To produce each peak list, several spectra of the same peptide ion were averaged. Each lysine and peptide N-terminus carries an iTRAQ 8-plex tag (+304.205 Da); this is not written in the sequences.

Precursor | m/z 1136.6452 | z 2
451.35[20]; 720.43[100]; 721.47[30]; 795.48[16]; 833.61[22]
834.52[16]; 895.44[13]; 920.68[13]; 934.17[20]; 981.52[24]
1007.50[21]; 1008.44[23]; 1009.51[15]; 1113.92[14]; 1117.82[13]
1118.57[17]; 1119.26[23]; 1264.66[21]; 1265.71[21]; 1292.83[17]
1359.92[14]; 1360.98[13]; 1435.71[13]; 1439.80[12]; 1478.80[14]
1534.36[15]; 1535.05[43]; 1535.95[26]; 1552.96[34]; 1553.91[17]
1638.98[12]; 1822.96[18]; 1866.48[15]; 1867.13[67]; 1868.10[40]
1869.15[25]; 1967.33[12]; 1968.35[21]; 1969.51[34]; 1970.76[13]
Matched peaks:
| m/z | ion |
|---|---|
| 451.35 | y1+ |
| 720.43 | y4+ |
| 833.61 | y5+ |
| 920.68 | y6+ |
| 1007.50 | y7+ |
| 1264.66 | y10+ |
| 1638.98 | y14+ |
| 1867.13 | y16+ |
| 934.17 | y16++ |
| 895.44 | b6+ |
| 1008.44 | b7+ |
| 1265.71 | b10+ |
| 1439.80 | b12+ |
| 1552.96 | b13+ |
| 1359.92 | y11-H2O+ |
| 721.47 | y4+ M+1 |
| 1009.51 | b7+ M+1 |
| 1360.98 | y11-H2O+ M+1 |
| 1553.91 | b13+ M+1 |
| 1868.10 | y16+ M+1 |
Call: TPMGGFLGSLSSLPATK (prob. 99%)
Modifications: only the fixed ones; Bond coverage: 9 of 16; Taxon: Arabidopsis thaliana; Order taken from the database: P2-M3, G4-F6, G8-L10, P14-T16

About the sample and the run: Biological source: Arabidopsis thaliana. Dissociation method: CID. Fragments were measured at unit resolution, so match them within 0.5 m/z.